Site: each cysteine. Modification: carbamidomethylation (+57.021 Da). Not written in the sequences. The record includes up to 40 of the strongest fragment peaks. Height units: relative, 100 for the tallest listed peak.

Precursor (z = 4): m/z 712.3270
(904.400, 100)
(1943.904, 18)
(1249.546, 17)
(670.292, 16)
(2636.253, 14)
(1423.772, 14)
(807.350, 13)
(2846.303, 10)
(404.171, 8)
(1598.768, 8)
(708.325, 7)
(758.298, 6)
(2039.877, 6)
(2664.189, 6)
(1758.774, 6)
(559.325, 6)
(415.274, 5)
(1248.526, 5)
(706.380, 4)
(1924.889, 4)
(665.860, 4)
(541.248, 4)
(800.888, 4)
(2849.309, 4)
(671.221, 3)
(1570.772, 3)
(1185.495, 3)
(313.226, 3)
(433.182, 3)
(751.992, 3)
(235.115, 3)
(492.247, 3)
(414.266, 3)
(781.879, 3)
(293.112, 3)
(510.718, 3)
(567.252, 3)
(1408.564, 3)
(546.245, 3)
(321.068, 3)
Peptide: no reliable match
Precursor neutral mass: 2845.279 Da

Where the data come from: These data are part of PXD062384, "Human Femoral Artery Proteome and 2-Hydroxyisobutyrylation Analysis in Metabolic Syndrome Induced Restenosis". The sample comes from Homo sapiens. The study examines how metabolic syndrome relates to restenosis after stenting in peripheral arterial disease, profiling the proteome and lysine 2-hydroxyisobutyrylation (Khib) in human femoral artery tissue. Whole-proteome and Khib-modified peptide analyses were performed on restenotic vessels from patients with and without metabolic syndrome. Protease: trypsin. Which instrument? timsTOF Pro. Note that fragments of known charge are reported as if singly charged.